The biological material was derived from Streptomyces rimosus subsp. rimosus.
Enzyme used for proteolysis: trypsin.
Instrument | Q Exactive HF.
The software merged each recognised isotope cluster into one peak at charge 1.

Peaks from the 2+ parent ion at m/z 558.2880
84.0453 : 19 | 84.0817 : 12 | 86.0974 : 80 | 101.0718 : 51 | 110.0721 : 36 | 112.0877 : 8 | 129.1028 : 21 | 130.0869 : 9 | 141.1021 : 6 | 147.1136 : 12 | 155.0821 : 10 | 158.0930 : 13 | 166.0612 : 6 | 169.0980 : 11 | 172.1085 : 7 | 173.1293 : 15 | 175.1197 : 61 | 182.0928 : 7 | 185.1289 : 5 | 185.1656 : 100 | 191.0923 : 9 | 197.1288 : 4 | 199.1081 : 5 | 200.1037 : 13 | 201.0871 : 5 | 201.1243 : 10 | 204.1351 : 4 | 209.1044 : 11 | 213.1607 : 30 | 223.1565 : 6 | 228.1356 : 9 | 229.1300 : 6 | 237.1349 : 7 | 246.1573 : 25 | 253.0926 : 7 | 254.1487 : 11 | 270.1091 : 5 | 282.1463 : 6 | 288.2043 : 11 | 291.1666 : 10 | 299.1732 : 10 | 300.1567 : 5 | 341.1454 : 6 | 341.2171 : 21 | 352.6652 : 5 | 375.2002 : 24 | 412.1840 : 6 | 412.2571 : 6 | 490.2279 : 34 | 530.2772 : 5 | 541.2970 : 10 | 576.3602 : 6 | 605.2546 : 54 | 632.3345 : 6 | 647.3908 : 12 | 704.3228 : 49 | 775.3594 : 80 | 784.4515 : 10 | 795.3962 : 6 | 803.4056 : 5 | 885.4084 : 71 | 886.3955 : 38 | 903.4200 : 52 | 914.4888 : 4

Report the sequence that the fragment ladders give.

The precursor sits at m/z 558.2880 with charge 2+, so the neutral mass is 1114.561 Da.

Beginning at water plus a proton (19.018), read the y ions from the C-terminus:
y1 175.1197: +156.1019 = R
y2 246.1573: +71.0376 = A
y3 375.2002: +129.0429 = E
y4 490.2279: +115.0277 = D
y5 605.2546: +115.0267 = D
y6 704.3228: +99.0682 = V
y7 775.3594: +71.0366 = A
y8 903.4200: +128.0606 = Q
Difference between MH+ and the last y ion: 212.15 = a gap that fits L/I + V (order open)

For the b series, read from the N-terminus and start from a proton (1.007):
b2 213.1607: +212.1534 = a gap that fits L/I + V (order open)
b3 341.2171: +128.0564 = Q
b4 412.2571: +71.0400 = A

That gives [212.1534 Da]QAVDDEAR; these steps do not settle the rest.

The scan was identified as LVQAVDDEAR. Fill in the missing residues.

The gap of 212.1534 is LV, calculated 212.152.
The whole peptide comes to 1114.562 Da, against 1114.561 measured.

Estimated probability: 99%
Peaks accounted for:
- imm E-H2O, 84.0453
- imm L/I, 86.0974
- imm Q, 101.0718
- imm R-NH3, 112.0877
- y1-NH3, 158.0930
- int. QA-CO, 172.1085
- y1, 175.1197
- a2, 185.1656
- int. QA, 200.1037
- int. EA, 201.0871
- b2, 213.1607
- int. VQ, 228.1356
- y2-NH3, 229.1300
- y2, 246.1573
- int. VQA, 299.1732
- b3, 341.2171
- y6²⁺, 352.6652
- y3, 375.2002
- b4, 412.2571
- y4, 490.2279
- y5, 605.2546
- y6, 704.3228
- y7, 775.3594
- y8-H2O, 885.4084
- y8-NH3, 886.3955
- y8, 903.4200